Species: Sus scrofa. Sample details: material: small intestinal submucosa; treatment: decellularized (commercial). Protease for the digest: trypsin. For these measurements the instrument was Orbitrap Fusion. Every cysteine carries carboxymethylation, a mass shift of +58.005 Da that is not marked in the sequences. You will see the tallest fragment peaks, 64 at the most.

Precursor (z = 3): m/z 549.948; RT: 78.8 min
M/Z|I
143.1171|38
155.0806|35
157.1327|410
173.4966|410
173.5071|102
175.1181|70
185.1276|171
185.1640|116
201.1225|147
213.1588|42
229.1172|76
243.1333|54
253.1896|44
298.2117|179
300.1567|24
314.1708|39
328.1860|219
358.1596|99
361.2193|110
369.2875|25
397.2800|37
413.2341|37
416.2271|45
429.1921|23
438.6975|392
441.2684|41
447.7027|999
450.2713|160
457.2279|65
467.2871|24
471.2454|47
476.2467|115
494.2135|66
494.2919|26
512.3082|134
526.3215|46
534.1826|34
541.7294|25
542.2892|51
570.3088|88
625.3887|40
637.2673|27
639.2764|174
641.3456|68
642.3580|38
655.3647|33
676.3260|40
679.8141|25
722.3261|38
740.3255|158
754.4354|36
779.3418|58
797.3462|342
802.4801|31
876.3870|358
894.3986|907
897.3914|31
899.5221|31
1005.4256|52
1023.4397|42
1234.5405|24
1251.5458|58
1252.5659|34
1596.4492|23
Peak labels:
| m/z | ion |
|---|---|
| 175.1181 | y1 |
| 361.2193 | y3 |
| 476.2467 | y4 |
| 639.2764 | y5 |
| 740.3255 | y6 |
| 797.3462 | y7 |
| 894.3986 | y8 |
| 447.7027 | y8++ |
| 1023.4397 | y9 |
| 1251.5458 | y11 |
| 185.1276 | b2 |
| 298.2117 | b3 |
| 397.2800 | b4 |
| 512.3082 | b5 |
| 625.3887 | b6 |
| 754.4354 | b7 |
| 779.3418 | y7-H2O |
| 876.3870 | y8-H2O |
| 438.6975 | y8-H2O++ |
| 1005.4256 | y9-H2O |
| 494.2919 | b5-H2O |
| 157.1327 | a2 |
| 369.2875 | a4 |
| 155.0806 | internal PG |
| 185.1640 | internal LV-CO |
| 201.1225 | internal DL-CO |
| 213.1588 | internal LV |
| 229.1172 | internal DL |
| 243.1333 | internal LE |
| 328.1860 | internal LVD |
| 358.1596 | internal DLE |
| 441.2684 | internal ILVD |
| 457.2279 | internal VDLE |
| 534.1826 | internal PGTM(+31.99)D |
Candidates, best first:
1) AILVDLEPGTM(+31.99)DSVR	fairly high, 90%
PTMs: dioxidation on M11; Cleavages seen: 12 of 14; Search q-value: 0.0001